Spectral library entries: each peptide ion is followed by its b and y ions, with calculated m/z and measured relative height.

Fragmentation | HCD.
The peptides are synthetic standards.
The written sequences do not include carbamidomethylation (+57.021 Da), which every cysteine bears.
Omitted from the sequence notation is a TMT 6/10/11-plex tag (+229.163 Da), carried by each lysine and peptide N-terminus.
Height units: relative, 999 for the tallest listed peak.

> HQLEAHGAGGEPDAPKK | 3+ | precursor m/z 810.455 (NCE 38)
248.147 80 b2^2+
304.690 30 b3^2+
367.229 659 b1
369.211 80 b4^2+
376.276 380 y1
404.729 90 b5^2+
415.797 230 y3^2+
451.315 769 y4^2+
473.259 170 b6^2+
495.288 789 b2
501.770 250 b7^2+
508.829 20 y5^2+
537.288 50 b8^2+
557.355 260 y6^2+
565.799 60 b9^2+
594.310 50 b10^2+
608.372 390 b3
658.831 40 b11^2+
678.898 30 y9^2+
707.357 30 b12^2+
714.417 20 y10^2+
733.534 60 y2
737.414 999 b4
742.927 70 y11^2+
764.871 40 b13^2+
808.451 669 b5
811.457 50 y12^2+
830.586 470 y3
901.624 509 y4
945.510 160 b6
1002.532 100 b7
1016.650 40 y5
1073.569 60 b8
1113.703 300 y6
1130.590 30 b9
1187.612 60 b10
1316.654 110 b11
1356.789 60 y9
1484.847 60 y11
1528.734 90 b13

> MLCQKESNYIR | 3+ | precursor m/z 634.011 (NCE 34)
175.119 999 y1
288.203 60 y2
361.211 330 b1
451.266 60 y3
474.295 160 b2
560.325 270 b5^2+
565.309 50 y4
569.825 80 y7^2+
624.846 470 b6^2+
652.341 320 y5
668.362 160 b7^2+
713.869 210 y9^2+
725.383 919 b8^2+
762.384 50 b4
770.411 340 y10^2+
781.384 90 y6
806.915 549 b9^2+
863.457 350 b10^2+
1138.642 30 y7

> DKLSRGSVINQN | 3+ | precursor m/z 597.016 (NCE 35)
133.061 605 y1
261.119 183 y2
345.197 281 b1
351.731 84 b2^2+
375.162 84 y3
408.273 70 b3^2+
451.789 42 b4^2+
529.840 127 b5^2+
558.351 42 b6^2+
601.867 380 b7^2+
651.401 886 b8^2+
707.943 549 b9^2+
722.925 42 y11^2+
764.964 999 b10^2+
828.994 141 b11^2+
1301.794 14 b8

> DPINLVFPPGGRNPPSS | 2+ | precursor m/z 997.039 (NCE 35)
290.135 50 y3
345.197 999 b1
387.187 230 y4
442.250 90 b2
501.230 10 y5
555.334 120 b3
669.377 290 b4
714.353 20 y7
746.927 120 b12^2+
771.374 40 y8
782.461 350 b5
803.949 130 b13^2+
852.475 20 b14^2+
868.427 80 y9
881.529 350 b6
944.518 30 b16^2+
965.480 599 y10
1028.598 280 b7
1112.548 260 y11
1125.651 10 b8
1211.617 120 y12
1324.701 60 y13
1438.744 70 y14
1551.828 10 y15
1648.881 230 y16

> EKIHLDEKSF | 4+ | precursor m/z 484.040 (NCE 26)
166.086 60 y1
253.118 110 y2
322.876 190 b4^3+
358.739 40 b2^2+
360.571 80 b5^3+
398.913 599 b6^3+
415.281 280 b3^2+
427.727 40 y5^2+
441.927 250 b7^3+
483.810 999 b4^2+
561.013 320 b8^3+
610.376 130 y3
739.419 130 y4
854.446 210 y5

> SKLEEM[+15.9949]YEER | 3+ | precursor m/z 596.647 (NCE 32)
175.119 549 y1
304.162 999 y2
317.202 30 b1
337.734 120 b2^2+
394.276 120 b3^2+
433.204 30 y3
458.797 280 b4^2+
523.318 390 b5^2+
678.368 140 b7^2+
736.369 30 y9^2+
742.889 589 b8^2+
807.410 270 b9^2+
872.345 50 y6
1001.388 20 y7
1045.629 20 b5
1114.472 20 y8

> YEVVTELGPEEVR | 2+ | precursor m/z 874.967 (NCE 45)
175.119 569 y1
274.187 440 y2
393.234 410 b1
403.230 110 y3
522.276 999 b2
621.345 509 b3
629.325 90 y5
686.347 100 y6
720.413 280 b4
799.431 150 y7
821.461 140 b5
928.473 30 y8
950.503 130 b6
1029.521 40 y9
1063.587 20 b7
1120.609 30 b8
1128.589 20 y10
1227.658 30 y11
1356.701 10 y12

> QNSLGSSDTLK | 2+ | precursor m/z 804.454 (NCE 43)
358.229 969 b1
376.276 999 y1
472.272 749 b2
489.360 270 y2
559.304 799 b3
590.407 529 y3
672.388 320 b4
705.434 70 y4
729.409 230 b5
792.466 120 y5
816.441 120 b6
879.498 80 y6
903.473 70 b7
936.520 200 y7
1018.500 340 b8
1119.548 70 b9
1136.636 50 y9